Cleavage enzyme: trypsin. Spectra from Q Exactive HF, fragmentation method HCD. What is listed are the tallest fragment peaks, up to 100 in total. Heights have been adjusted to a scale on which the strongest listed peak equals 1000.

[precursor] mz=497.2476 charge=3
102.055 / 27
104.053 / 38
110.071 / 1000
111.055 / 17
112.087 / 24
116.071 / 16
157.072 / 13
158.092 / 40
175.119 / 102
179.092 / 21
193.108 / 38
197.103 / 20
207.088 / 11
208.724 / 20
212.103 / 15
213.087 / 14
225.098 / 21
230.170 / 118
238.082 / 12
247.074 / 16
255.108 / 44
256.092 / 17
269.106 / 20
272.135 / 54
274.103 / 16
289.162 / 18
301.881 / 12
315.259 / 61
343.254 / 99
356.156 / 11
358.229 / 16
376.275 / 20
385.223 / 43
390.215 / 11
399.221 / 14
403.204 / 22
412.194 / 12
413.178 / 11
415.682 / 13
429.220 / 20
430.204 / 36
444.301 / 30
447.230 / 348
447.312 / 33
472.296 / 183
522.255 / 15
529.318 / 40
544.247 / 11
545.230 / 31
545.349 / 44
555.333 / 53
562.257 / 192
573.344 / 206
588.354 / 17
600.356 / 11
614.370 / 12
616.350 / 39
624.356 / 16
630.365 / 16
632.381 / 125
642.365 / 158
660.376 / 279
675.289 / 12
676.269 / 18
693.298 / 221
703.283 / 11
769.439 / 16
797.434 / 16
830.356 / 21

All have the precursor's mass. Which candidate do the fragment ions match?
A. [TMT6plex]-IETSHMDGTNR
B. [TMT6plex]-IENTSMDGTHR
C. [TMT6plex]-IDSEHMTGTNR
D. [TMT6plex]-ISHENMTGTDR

Pick A, [TMT6plex]-IETSHMDGTNR. Match counts for b and y ions: 14 for A, 3 for B, 6 for C and 2 for D.

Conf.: secure, 99%
Labelled peaks:
* 102.06 = E immonium
* 104.05 = M immonium
* 110.07 = H immonium
* 112.09 = R-NH3 immonium
* 158.09 = y(1)-NH3
* 175.12 = y(1)
* 197.10 = internal-SH-CO
* 207.09 = internal-SH-H2O
* 225.10 = internal-SH
* 230.17 = intact tag
* 247.07 = internal-MD
* 256.09 = internal-DGT-H2O
* 269.11 = internal-HM
* 272.14 = y(2)-NH3
* 274.10 = internal-DGT
* 289.16 = y(2)
* 315.26 = a(1)
* 343.25 = b(1)
* 399.22 = b(5)^2
* 415.68 = y(7)^2
* 429.22 = y(4)-H2O
* 430.20 = y(4)-NH3
* 444.30 = a(2)
* 447.23 = y(4)
* 472.30 = b(2)
* 522.26 = b(7)^2
* 544.25 = y(5)-H2O
* 545.23 = y(5)-NH3
* 545.35 = a(3)
* 555.33 = b(3)-H2O
* 562.26 = y(5)
* 573.34 = b(3)
* 632.38 = a(4)
* 642.37 = b(4)-H2O
* 660.38 = b(4)
* 675.29 = y(6)-H2O
* 676.27 = y(6)-NH3
* 693.30 = y(6)
* 769.44 = a(5)
* 797.43 = b(5)
* 830.36 = y(7)